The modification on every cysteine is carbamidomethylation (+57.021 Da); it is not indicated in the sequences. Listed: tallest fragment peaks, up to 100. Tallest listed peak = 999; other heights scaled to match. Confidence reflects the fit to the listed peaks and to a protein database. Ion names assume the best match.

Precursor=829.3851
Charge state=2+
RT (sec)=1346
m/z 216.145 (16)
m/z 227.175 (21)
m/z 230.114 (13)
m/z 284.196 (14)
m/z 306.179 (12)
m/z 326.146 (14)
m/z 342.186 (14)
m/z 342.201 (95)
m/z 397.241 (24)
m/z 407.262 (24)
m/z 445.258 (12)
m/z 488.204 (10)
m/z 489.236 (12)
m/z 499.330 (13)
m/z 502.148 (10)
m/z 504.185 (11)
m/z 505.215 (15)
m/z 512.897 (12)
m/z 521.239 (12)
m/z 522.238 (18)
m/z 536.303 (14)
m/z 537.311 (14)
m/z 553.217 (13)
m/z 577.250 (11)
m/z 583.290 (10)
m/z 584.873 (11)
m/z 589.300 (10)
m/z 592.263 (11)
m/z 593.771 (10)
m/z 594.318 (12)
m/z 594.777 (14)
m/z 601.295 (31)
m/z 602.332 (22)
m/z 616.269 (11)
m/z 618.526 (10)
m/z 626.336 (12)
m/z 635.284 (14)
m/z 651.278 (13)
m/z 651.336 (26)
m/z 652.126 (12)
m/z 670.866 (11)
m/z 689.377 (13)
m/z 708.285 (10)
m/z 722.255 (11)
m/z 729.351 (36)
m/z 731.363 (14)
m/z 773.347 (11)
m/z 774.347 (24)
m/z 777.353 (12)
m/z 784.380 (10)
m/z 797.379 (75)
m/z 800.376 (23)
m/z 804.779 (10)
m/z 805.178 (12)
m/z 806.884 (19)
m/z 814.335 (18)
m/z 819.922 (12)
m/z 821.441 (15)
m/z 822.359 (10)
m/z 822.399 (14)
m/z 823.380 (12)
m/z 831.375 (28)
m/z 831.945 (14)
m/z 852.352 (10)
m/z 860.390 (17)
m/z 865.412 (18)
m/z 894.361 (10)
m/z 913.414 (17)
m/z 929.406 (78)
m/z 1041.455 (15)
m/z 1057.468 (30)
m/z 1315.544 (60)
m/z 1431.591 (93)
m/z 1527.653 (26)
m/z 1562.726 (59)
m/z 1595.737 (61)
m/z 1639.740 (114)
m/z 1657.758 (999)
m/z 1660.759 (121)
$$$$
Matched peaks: 227.18 [b2], 342.20 [b3], 407.26 [y3], 536.30 [y4], 583.29 [b5-H2O], 601.30 [b5], 651.34 [y5], 729.35 [b6], 797.38 [parent-CH4SO^2], 860.39 [b7], 865.41 [y7-CH4SO], 929.41 [y7], 1057.47 [y8], 1431.59 [y11], 1527.65 [y12-NH3], 1657.76 [parent]
Proposed peptides:
  ILDMQQMM[Oxidation]DEFLK | 0.75
  ILDMQQM[Oxidation]MDEFLK | 0.20
Positional isomers that this scan does not fully resolve.
Precursor neutral mass: 1656.756 Da

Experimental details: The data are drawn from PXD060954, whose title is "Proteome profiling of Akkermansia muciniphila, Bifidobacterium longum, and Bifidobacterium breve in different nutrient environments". This one is from Akkermansia muciniphila ATCC BAA-835. Sample details: strain: ATCC BAA-835; treatment: monoculture; medium: BHI base medium; material: cell pellet; time: 24 h. Protein digestion was performed with trypsin. Instrument = timsTOF Pro.